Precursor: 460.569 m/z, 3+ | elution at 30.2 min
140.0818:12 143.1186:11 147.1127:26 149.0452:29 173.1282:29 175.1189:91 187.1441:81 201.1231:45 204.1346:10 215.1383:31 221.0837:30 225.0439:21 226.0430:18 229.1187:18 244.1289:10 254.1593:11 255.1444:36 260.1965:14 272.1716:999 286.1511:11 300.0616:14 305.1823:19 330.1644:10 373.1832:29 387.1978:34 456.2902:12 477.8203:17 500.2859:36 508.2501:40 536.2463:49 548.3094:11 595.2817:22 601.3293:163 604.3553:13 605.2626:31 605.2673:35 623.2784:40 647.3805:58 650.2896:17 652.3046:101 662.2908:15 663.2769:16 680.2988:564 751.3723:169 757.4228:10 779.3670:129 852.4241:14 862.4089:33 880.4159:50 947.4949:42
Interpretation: RESYSGVTLDPR 0.99
Mods: none
Protein match: Complement C5 (C5, P01031)
Protein's organism: Homo sapiens
Order not shown by the fragments: R1-E2
Peak assignments: y2 = 272.1716, b6 = 680.2988, a7 = 751.3723, y5 = 601.3293, b7 = 779.3670, a6 = 652.3046, y1 = 175.1189, internal TL-28 = 187.1441, b8 = 880.4159, b4 = 536.2463, internal VT = 201.1231, b5 = 623.2784, a4 = 508.2501, y4 = 500.2859, y2-17 = 255.1444, b5-18 = 605.2673, y3 = 387.1978, b8-18 = 862.4089, internal TL = 215.1383, b3 = 373.1832, internal VT-28 = 173.1282, a5 = 595.2817, internal LD = 229.1187, b6-17 = 663.2769, b6-18 = 662.2908, a8 = 852.4241, y2-18 = 254.1593, b2 = 286.1511, internal SGV = 244.1289, internal TLD = 330.1644, y7 = 757.4228

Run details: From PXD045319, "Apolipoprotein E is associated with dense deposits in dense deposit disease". Species of origin: Homo sapiens. The sample: material: laser-microdissected glomeruli (FFPE kidney biopsy); clinical group: C3 glomerulonephritis. Protease used: trypsin.